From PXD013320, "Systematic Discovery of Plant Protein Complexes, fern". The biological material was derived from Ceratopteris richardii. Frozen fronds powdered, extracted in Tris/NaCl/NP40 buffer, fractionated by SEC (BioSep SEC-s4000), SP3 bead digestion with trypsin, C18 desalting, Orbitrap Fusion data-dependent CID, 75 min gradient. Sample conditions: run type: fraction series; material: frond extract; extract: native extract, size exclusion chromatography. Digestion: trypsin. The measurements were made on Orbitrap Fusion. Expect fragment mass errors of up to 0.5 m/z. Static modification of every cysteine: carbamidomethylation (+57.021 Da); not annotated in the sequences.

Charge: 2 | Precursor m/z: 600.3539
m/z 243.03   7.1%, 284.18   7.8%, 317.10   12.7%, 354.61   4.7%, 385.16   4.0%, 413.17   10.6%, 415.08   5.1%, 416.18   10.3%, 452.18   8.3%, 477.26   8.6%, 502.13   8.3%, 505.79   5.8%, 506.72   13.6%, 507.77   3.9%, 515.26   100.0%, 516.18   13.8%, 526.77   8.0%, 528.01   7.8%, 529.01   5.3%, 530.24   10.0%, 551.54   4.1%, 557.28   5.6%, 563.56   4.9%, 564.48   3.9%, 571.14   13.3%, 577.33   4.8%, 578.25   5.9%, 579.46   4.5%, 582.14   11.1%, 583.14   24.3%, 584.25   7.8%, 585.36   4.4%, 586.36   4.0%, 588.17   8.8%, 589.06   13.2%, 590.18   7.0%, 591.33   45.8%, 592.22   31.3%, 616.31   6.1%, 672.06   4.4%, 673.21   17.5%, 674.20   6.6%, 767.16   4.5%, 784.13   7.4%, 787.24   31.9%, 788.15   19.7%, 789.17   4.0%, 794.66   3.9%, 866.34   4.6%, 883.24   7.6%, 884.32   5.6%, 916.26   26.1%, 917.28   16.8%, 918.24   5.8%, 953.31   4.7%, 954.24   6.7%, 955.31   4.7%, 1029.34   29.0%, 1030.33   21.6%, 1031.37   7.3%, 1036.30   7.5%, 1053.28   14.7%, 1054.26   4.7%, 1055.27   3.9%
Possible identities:
1. AVLENGSIVAVK (very high, 99%)
Modifications: none
Molecular formula: C53H94N14O17
Theoretical neutral mass: 1198.6921 Da
Backbone bonds with an ion: 9 of 11
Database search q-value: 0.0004
Neutral mass: 1198.693 Da
Order not shown by the fragments: A1-V2, S7-I8
Peaks accounted for:
- y3, 317.10
- y4, 416.18
- y6, 616.31
- y7, 673.21
- y8, 787.24
- y9, 916.26
- y10, 1029.34
- y10^2, 515.26
- b3, 284.18
- b4, 413.17
- b8, 784.13
- b9, 883.24
- b10, 954.24
- b11, 1053.28
- b8-NH3, 767.16
- b9-NH3, 866.34
- b11-NH3, 1036.30
- p-H2O^2, 591.33
- y7 13C, 674.20
- y8 13C, 788.15
- y9 13C, 917.28
- b10 13C, 955.31
- y10 13C, 1030.33
- b11 13C, 1054.26